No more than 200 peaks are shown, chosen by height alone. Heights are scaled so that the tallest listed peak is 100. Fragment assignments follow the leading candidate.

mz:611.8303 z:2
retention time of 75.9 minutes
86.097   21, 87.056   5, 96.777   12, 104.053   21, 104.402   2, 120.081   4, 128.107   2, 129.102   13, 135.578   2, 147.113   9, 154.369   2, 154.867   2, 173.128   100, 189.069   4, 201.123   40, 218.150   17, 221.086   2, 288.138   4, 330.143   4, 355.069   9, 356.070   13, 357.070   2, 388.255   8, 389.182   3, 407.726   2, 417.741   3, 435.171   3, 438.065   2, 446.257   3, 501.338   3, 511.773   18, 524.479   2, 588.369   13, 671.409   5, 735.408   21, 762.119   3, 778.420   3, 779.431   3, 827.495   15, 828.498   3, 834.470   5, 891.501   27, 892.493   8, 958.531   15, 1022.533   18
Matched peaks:
147.113 y1 +K
218.150 y2 +A
388.255 y4 +GI
501.338 y5 +L
588.369 y6 +S
735.408 y7 +M[+15.9949]
834.470 y8 +V
417.741 y8++
891.501 y9 +G
446.257 y9++
1022.533 y10 +M
511.773 y10++
201.123 b2 +SI
389.182 b4 +MG
129.102 y1-H2O
671.409 y7-CH4SO
827.495 y9-CH4SO
173.128 a2
189.069 int. MG
288.138 int. MGV
435.171 int. MGVM[+15.9949]
86.097 imm L/I
104.053 imm M
828.498 y9-CH4SO 13C
Match: SIMGVM[+15.9949]SLGIAK
Assignment confidence: 0.99
PTMs: oxidation on M6; Share of listed intensity explained: 79%; Bonds covered: 9 of 11; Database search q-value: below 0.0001; Protein match: Phosphocarrier protein HPr (ptsH, P08877); Neutral mass: 1221.646 Da; Order taken from the database: S1-I2, G9-I10

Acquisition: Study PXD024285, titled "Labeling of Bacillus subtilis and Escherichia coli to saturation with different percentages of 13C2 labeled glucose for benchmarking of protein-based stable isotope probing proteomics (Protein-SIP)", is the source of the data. The study's record names Escherichia coli and Bacillus subtilis subsp. subtilis 6051-HGW. Cell pellets lysed in SDS/DTT buffer at 95 °C, FASP tryptic digestion; 400-800 ng peptides on C18 precolumn and 50 cm PepMap C18 column, 140 min gradient, Q Exactive Plus, MS1 resolution 70,000, data-dependent MS/MS. Recorded for this sample: strain: ATCC 6051; material: cells; medium: Bacillus minimal medium with glucose; treatment: glucose-2-13C labeling; dose: 0% 13C2 glucose (natural abundance). Digestion protease: trypsin. MS instrument: Q Exactive Plus | fragmentation: HCD.